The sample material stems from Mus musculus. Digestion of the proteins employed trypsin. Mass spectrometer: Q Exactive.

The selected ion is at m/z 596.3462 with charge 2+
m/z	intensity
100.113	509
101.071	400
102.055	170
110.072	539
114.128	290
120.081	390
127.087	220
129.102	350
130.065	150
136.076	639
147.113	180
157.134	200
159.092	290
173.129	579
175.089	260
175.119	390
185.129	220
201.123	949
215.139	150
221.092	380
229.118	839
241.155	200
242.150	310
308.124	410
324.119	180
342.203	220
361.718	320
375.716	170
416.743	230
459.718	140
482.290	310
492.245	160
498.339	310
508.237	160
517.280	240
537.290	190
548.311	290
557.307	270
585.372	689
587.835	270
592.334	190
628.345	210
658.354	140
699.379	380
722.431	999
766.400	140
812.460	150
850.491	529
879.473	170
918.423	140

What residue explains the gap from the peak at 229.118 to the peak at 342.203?
The gap amounts to 113.085; the matching residue is leucine or isoleucine (L/I) at residue mass 113.084.

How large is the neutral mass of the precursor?
1190.678 Da [(m/z − 1.00728) × 2].

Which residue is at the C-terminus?
That is arginine (R).

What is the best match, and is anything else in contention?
{"DLLQHSPLLR": "99%"}

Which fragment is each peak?
  101.071 Imm-Q
  110.072 Imm-H
  175.119 y1
  201.123 a2
  229.118 b2
  242.150 internal LQ
  342.203 b3
  361.718 y6^2
  416.743 y7-H2O^2
  482.290 y8^2
  498.339 y4
  585.372 y5
  587.835 precursor-NH3^2
  722.431 y6
  850.491 y7

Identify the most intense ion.
Identity of m/z 722.431: y6 - the last 6 residues (HSPLLR), charge 1+.

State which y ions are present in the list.
y1, y4, y5, y6, y7 and y8.

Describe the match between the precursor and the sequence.
Theory gives m/z 596.3459; the error is then +0.6 ppm.

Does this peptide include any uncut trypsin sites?
Missed sites: 0.